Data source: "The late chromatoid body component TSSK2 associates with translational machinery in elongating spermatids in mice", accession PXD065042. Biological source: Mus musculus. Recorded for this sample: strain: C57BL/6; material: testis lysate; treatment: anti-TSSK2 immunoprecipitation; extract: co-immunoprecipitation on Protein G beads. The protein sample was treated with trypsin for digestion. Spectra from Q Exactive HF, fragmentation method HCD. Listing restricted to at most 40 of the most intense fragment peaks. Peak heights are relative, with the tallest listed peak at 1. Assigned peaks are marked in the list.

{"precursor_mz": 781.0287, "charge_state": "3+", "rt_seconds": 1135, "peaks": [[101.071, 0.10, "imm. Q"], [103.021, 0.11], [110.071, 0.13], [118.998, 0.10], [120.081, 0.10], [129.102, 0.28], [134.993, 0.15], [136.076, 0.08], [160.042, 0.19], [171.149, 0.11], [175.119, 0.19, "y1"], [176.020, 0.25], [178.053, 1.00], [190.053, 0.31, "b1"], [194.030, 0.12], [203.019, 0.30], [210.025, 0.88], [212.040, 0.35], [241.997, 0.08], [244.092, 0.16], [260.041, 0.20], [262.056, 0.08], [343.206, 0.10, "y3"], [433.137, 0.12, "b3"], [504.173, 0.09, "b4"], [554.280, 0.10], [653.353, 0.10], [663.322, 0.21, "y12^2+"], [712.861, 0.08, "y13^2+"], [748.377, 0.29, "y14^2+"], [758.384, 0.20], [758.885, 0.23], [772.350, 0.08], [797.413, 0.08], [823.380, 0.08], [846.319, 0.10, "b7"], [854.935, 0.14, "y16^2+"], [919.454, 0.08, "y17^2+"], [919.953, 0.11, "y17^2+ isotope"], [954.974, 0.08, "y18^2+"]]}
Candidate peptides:
1) (+42.01)-M(+15.99)QDAENVAVPEAAEERAEPAR, 90%
Mods: acetylation on the N-terminus and oxidation on M1; Chemical formula: C95H153N29O38S; Error: -0.4 ppm; Bonds covered: 9 of 20; Organism: Mus musculus; Observed mass: 2340.064 Da